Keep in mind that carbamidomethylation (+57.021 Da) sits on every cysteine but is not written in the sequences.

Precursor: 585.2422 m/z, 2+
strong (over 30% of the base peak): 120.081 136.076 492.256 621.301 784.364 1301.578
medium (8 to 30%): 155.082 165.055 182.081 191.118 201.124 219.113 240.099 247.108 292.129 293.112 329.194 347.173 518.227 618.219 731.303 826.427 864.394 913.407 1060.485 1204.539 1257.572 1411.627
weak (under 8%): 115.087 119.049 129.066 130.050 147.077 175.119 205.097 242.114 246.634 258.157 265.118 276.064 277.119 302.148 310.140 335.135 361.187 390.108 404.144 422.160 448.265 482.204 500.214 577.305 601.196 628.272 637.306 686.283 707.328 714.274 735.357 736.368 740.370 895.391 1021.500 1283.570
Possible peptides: {"IDCDNLEQY": "probable"}
Modifications: only the fixed ones
Molecular formula: C48H72N12O20S
Precursor error: -0.7 ppm
Matched intensity: 25%
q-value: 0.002
Peptide ends: one end was not made by the enzyme
Assigned peaks: 136.076 is Y immonium, 182.081 is y1, 201.124 is a2, 292.129 is y2-H2O, 293.112 is y2-NH3, 310.140 is y2, 390.108 is internal CDN, 422.160 is y3-NH3, 601.196 is b5-NH3, 618.219 is b5, 714.274 is b6-NH3, 731.303 is b6

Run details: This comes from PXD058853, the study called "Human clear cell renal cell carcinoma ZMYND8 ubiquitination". Organism: Homo sapiens. Sample conditions: strain: HEK293T; material: cell lysate immunoprecipitate; genotype: overexpression of tagged ZMYND8, ubiquitin and SPOP. Cleaved with trypsin. Source instrument: LTQ Orbitrap Elite. Note that fragments of known charge are reported as if singly charged.